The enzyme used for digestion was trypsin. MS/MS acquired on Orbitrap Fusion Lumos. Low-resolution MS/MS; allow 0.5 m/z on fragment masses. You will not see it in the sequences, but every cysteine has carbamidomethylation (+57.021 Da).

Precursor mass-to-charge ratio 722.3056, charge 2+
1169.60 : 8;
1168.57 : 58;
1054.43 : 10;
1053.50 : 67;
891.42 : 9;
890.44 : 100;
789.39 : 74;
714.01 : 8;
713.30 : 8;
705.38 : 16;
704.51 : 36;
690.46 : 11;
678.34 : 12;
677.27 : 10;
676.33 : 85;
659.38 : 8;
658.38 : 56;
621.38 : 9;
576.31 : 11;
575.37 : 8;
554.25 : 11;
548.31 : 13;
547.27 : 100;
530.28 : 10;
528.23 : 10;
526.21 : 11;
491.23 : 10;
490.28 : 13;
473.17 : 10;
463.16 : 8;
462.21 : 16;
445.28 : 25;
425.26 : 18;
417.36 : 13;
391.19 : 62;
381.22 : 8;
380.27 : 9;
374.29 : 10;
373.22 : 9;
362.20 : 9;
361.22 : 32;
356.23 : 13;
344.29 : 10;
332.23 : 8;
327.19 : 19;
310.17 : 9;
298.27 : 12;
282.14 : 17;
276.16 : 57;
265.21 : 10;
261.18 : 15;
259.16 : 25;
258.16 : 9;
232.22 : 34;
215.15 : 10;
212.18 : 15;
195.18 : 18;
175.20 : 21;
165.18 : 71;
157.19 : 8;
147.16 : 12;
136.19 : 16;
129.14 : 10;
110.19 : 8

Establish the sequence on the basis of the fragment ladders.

For precursor m/z 722.3056 and charge 2+: neutral mass 1442.597 Da.

y series, C-terminal end first, starting from the mass of water plus a proton (19.018):
y1 175.20: +156.18 = R
y2 232.22: +57.02 = G
y3 361.22: +129.00 = E
y4 490.28: +129.06 = E
y5 547.27: +56.99 = G
y6 676.33: +129.06 = E
y7 789.39: +113.06 = L/I
y8 890.44: +101.05 = T
y9 1053.50: +163.06 = Y
y10 1168.57: +115.07 = D
Last y -> MH+ (whole peptide): 275.03 = possibly C(+57.02) + D, or F + K/Q, or K/Q + M(+15.99)

For the b series, read from the N-terminus and start from a proton (1.007):
b2 276.16: +275.15 = possibly C(+57.02) + D, or F + K/Q, or K/Q + M(+15.99)
b3 391.19: +115.03 = D
b4 554.25: +163.06 = Y

Together the steps give [gap 275.15]DYTLEGEEGR, with each open stretch written as its mass. Mass does not tell L from I, so L stands for either.

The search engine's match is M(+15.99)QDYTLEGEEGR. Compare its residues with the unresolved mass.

M(+15.99)Q weighs 275.094, for the gap of 275.15.
Total: 1442.598 Da calculated, 1442.597 Da from the precursor.

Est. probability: 95%
Peaks accounted for:
mz,ion
136.19,imm. Y
157.19,y1-H2O+
175.20,y1+
215.15,y2-NH3+
232.22,y2+
258.16,b2-H2O+
259.16,b2-NH3+
276.16,b2+
361.22,y3+
362.20,y3+ isotope
373.22,b3-H2O+
391.19,b3+
490.28,y4+
526.21,a4+
530.28,y5-NH3+
547.27,y5+
548.31,y5+ isotope
554.25,b4+
676.33,y6+
677.27,y6+ isotope
713.30,p-H2O++
789.39,y7+
890.44,y8+
891.42,y8+ isotope
1053.50,y9+
1054.43,y9+ isotope
1168.57,y10+
1169.60,y10+ isotope